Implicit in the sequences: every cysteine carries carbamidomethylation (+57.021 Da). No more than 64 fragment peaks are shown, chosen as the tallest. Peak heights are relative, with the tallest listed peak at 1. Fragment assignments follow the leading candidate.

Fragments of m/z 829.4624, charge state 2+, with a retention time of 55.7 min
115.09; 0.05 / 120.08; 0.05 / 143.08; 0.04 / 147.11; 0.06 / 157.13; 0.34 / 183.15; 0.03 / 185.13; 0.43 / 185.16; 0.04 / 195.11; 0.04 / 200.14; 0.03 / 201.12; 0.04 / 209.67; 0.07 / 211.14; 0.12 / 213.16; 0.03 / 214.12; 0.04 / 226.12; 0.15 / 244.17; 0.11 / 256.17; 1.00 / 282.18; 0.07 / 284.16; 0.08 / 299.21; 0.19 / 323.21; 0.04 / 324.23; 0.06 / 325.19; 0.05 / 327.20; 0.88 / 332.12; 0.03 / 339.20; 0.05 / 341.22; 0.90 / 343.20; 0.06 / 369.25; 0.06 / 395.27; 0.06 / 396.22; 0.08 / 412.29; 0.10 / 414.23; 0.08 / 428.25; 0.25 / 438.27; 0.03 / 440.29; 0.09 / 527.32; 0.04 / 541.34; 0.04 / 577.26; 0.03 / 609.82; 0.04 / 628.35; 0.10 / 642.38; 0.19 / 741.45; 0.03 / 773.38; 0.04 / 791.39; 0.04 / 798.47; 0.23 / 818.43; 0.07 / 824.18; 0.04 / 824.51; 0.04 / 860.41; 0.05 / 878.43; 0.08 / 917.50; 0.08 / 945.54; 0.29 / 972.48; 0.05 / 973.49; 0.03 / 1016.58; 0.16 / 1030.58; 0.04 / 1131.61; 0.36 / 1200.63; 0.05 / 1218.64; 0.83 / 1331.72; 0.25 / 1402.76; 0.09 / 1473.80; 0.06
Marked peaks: 147.11 is y1 +K; 244.17 is y2 +P; 341.22 is y3 +P; 428.25 is y4 +S; 541.34 is y5 +L; 642.38 is y6 +T; 741.45 is y7 +V; 798.47 is y8 +G; 945.54 is y9 +F; 1016.58 is y10 +A; 1131.61 is y11 +N(+0.98); 1218.64 is y12 +S; 609.82 is y12^2; 1331.72 is y13 +L; 1402.76 is y14 +A; 1473.80 is y15 +A; 185.13 is b2 +AI; 256.17 is b3 +A; 327.20 is b4 +A; 440.29 is b5 +L; 527.32 is b6 +S; 323.21 is y3-H2O; 1200.63 is y12-H2O; 157.13 is a2; 299.21 is a4; 412.29 is a5; 115.09 is int AA-CO; 143.08 is int AA; 195.11 is int PP; 201.12 is int LS; 343.20 is int AALS; 369.25 is int IAAL; 120.08 is imm F
Rank 1: AIAALSN(+0.98)AFGVTLSPPK - almost certain, 99%
PTMs: deamidation on N7 | Chemical formula: C76H124N18O23 | Cleavages seen: 15 of 16 | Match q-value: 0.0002 | Taxon: Synechocystis sp.

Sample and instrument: Sample from Synechocystis sp. PCC 6803 substr. GT-I. Experimental condition: strain: PCC 6803 substrain GT-I; material: cells; medium: BG-11; setting: turbidostat photobioreactor, artificial day-night light regime, 7% CO2. For digestion, trypsin was used. The measurements used Q Exactive HF as the mass spectrometer and HCD for fragmentation.